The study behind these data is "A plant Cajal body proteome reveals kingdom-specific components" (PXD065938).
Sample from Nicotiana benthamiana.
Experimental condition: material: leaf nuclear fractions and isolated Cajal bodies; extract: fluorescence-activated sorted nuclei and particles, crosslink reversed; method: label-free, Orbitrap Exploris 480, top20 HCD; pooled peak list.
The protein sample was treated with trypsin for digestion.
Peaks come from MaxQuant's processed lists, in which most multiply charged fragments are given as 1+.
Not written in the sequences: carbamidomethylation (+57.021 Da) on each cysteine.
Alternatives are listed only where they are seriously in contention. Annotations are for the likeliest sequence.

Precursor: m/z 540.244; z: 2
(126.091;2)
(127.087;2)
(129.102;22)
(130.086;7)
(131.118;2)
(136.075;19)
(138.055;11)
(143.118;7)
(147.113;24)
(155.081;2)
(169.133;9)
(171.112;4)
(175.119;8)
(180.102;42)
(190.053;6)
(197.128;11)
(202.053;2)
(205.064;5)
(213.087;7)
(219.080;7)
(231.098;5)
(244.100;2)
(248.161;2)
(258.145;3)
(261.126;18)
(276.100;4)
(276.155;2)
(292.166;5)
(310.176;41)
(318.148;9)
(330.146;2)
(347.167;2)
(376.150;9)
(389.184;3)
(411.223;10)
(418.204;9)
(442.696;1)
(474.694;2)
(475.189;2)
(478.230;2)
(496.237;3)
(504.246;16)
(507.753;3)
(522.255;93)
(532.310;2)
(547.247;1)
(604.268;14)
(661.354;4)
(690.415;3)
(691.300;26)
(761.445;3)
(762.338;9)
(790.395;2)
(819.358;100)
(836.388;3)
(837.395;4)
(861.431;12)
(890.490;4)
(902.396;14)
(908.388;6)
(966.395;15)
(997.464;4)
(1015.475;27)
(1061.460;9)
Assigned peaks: 175.119 (y_1 +R) | 347.167 (y_3 +GD) | 418.204 (y_4 +A) | 547.247 (y_5 +E) | 604.268 (y_6 +G) | 691.300 (y_7 +S) | 762.338 (y_8 +A) | 819.358 (y_9 +G) | 966.395 (y_10 +M[Oxidation]) | 261.126 (b_2 +LM[Oxidation]) | 318.148 (b_3 +G) | 389.184 (b_4 +A) | 902.396 (y_10-CH4SO) | 474.694 (y_10-H2O^2) | 475.189 (y_10-NH3^2) | 197.128 (b_2-CH4SO) | 276.100 (int. M[Oxidation]GA)
Likeliest peptide: LM[Oxidation]GASGEAGDR
Confidence: 0.99
Modified residues: oxidation on M2; Formula: C41H70N14O18S; Calculated mass: 1078.4713 Da; Matched intensity: 35%; Cleavages seen: 9 of 10; Order not fixed by the main ion series: G9-D10